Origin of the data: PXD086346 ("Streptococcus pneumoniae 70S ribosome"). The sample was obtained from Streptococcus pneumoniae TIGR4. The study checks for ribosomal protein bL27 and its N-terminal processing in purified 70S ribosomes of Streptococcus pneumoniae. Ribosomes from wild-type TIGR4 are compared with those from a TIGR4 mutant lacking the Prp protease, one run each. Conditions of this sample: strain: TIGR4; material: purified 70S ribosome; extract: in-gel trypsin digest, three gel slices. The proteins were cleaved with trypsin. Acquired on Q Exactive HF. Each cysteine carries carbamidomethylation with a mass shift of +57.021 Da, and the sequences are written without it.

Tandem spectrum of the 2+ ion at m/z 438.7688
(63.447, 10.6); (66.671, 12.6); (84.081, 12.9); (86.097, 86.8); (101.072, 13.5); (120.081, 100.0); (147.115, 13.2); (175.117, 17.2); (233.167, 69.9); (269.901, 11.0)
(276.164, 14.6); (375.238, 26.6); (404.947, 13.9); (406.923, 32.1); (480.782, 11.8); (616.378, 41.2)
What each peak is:
* 120.08 = imm F
* 86.10 = imm L/I
* 233.17 = a2
* 616.38 = y5
* 375.24 = y3
* 175.12 = y1
* 276.16 = y2
* 101.07 = imm Q
Leading candidate: FIQLVTR - fairly high
Modifications: none; Error: +0.2 ppm; Cleavages seen: 4 of 6; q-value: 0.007; Neutral mass: 875.523 Da